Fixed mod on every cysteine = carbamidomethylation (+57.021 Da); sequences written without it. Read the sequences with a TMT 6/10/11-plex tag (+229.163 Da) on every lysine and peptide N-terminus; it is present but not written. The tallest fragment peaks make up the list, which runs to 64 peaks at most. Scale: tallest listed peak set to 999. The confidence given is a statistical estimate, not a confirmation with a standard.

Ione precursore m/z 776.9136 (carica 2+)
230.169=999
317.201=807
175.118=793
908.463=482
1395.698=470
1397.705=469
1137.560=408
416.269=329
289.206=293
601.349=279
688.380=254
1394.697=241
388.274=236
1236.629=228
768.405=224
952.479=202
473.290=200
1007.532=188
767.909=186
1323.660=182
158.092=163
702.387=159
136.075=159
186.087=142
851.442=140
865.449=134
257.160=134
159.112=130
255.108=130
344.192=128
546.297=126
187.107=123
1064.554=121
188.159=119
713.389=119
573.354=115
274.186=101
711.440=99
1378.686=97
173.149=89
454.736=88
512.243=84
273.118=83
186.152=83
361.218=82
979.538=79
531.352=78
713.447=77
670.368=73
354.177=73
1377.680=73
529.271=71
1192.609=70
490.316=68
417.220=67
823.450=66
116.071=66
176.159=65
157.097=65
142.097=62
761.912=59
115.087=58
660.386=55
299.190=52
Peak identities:
175.118	y1 +R
274.186	y2 +V
361.218	y3 +S
546.297	y5 +GQ
702.387	y7 +GV
865.449	y8 +Y
952.479	y9 +S
1137.560	y11 +GQ
1236.629	y12 +V
317.201	b1 +S
416.269	b2 +V
473.290	b3 +G
601.349	b4 +Q
688.380	b5 +S
851.442	b6 +Y
908.463	b7 +G
1007.532	b8 +V
1064.554	b9 +G
1192.609	b10 +Q
158.092	y1-NH3
257.160	y2-NH3
344.192	y3-NH3
529.271	y5-NH3
670.368	b5-H2O
289.206	a1
388.274	a2
573.354	a4
660.386	a5
823.450	a6
979.538	a8
767.909	precursor-H2O++
768.405	precursor-NH3++
157.097	int(VG)
159.112	int(SV-CO)
186.087	int(GQ)
187.107	int(SV)
255.108	int(GQS-H2O)
273.118	int(GQS)
136.075	imm Y
230.169	cleaved tag
Top hit: SVGQSYGVGQSVR
Assignment confidence: secure
Modifications: only the fixed ones
Molecular formula: C63[13C]4H110N19[15N]O22
Calculated monoisotopic mass: 1551.8208 Da
Backbone bonds with an ion: 12 of 12
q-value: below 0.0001
Organism: Mus musculus
Precursor neutral mass: 1551.813 Da

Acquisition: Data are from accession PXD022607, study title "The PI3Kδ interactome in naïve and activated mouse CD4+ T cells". In terms of species, the sample is from Mus musculus. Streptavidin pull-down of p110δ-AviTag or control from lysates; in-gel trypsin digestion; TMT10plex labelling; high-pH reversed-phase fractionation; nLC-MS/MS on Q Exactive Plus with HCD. Conditions of this sample: material: CD4+ T cell blasts; extract: streptavidin affinity purification; mixed: p110δ-AviTag vs control pull-down, unstimulated vs TCR-stimulated. Enzymatic digestion was performed using trypsin. Note that the data were acquired on Q Exactive Plus with HCD fragmentation.